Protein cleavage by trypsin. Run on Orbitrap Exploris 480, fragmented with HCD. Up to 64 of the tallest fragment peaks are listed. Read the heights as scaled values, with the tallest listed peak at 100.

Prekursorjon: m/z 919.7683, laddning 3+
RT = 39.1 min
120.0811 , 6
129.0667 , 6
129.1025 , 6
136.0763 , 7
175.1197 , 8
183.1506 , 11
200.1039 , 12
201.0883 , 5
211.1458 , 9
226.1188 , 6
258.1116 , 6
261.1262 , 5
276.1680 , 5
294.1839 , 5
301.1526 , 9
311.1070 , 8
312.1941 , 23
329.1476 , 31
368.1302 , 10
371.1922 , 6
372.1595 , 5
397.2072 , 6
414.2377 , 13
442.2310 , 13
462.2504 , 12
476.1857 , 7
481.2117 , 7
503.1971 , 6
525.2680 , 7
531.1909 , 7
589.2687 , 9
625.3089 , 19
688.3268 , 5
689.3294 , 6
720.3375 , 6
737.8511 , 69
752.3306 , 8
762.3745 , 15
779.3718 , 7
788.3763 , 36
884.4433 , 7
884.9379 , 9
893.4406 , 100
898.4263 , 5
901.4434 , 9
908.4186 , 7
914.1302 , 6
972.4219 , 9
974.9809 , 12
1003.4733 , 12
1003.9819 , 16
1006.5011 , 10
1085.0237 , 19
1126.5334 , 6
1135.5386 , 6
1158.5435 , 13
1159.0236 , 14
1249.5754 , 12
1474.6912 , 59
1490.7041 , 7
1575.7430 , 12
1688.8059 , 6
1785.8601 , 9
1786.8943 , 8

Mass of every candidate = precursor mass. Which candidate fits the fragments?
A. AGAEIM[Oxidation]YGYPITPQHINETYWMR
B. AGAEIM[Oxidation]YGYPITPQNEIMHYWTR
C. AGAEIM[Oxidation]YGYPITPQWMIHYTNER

Option: B; peptide: AGAEIM[Oxidation]YGYPITPQNEIMHYWTR.

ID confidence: secure
Peak annotations: 129.0667 -> b2; 136.0763 -> imm. Y; 175.1197 -> y1; 183.1506 -> int(PI-CO); 200.1039 -> b3; 201.0883 -> int(AE); 211.1458 -> int(PI); 226.1188 -> int(PQ); 258.1116 -> int(GAE); 261.1262 -> int(IM[Oxidation]); 276.1680 -> y2; 294.1839 -> int(PIT-H2O); 301.1526 -> a4; 311.1070 -> int(M[Oxidation]Y); 312.1941 -> int(PIT); 329.1476 -> b4; 368.1302 -> int(M[Oxidation]YG); 371.1922 -> int(GAEI); 414.2377 -> a5; 442.2310 -> b5; 462.2504 -> y3; 481.2117 -> int(IM[Oxidation]YG); 525.2680 -> b6-CH4SO; 531.1909 -> int(M[Oxidation]YGY); 589.2687 -> b6; 625.3089 -> y4; 689.3294 -> y10++; 737.8511 -> y11++; 752.3306 -> b7; 762.3745 -> y5; 779.3718 -> y12-H2O++; 788.3763 -> y12++; 884.4433 -> y14-H2O++; 884.9379 -> y14-NH3++; 893.4406 -> y14++; 908.4186 -> b9-CH4SO; 972.4219 -> b9; 974.9809 -> y15++; 1003.4733 -> y16++; 1003.9819 -> y16++ isotope; 1006.5011 -> y7; 1085.0237 -> y17++; 1126.5334 -> y18-CH4SO++; 1135.5386 -> y8; 1158.5435 -> y18++; 1249.5754 -> y9; 1474.6912 -> y11; 1490.7041 -> b14-H2O; 1575.7430 -> y12; 1688.8059 -> y13; 1785.8601 -> y14